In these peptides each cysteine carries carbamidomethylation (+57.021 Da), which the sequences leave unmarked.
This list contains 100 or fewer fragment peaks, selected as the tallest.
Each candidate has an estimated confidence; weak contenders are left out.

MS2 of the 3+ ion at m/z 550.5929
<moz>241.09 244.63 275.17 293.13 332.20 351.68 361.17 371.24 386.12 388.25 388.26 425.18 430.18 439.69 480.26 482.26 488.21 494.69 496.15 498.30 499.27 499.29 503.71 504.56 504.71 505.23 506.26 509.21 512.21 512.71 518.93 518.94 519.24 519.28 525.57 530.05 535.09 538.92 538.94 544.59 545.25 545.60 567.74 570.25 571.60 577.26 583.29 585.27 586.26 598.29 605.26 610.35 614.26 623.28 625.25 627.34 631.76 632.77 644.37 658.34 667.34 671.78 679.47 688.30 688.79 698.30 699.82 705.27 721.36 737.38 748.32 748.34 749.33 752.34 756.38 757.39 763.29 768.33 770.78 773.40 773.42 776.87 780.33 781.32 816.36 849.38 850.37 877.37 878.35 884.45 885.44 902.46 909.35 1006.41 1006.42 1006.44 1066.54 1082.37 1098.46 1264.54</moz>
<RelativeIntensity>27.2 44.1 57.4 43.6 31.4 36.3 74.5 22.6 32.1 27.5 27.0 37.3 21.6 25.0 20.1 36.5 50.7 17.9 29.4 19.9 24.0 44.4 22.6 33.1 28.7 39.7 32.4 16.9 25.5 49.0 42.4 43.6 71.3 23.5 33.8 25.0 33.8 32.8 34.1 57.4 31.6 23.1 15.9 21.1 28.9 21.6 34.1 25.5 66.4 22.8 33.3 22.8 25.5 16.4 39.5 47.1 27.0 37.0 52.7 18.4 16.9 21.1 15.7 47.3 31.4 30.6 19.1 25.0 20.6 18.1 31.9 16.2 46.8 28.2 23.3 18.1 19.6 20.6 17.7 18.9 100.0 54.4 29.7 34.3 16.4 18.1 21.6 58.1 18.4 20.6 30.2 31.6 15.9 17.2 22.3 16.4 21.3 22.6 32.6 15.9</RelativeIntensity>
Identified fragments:
275.17 y2 +QK
388.26 y3 +L
644.37 y5 +QQ
773.42 y6 +E
902.46 y7 +E
776.87 y12^2
585.27 b5
293.13 b5^2
748.32 b6 +Y
877.37 b7 +E
1006.41 b8 +E
503.71 b8^2
567.74 b9^2 +Q
631.76 b10^2 +Q
688.30 b11^2 +L
752.34 b12^2 +Q
498.30 y4-18
499.29 y4-17
627.34 y5-17
756.38 y6-17
884.45 y7-18
885.44 y7-17
430.18 b7-18^2
849.38 a7
544.59 parent-18^3
488.21 int. ERSD
Suggested sequence: PERSDYEEQQLQK
Confidence: 0.99
Chemical formula: C69H108N20O27
Intensity explained: 31%
Cleavages seen: 9 of 12
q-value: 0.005
Source protein: RNA demethylase ALKBH5 (ALKBH5, Q6P6C2)
Protein positions: 66-78
Peptide ends: one end was not made by the enzyme

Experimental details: Sample: Homo sapiens. Proteins were cut into peptides with trypsin. Instrument of acquisition: autoflex.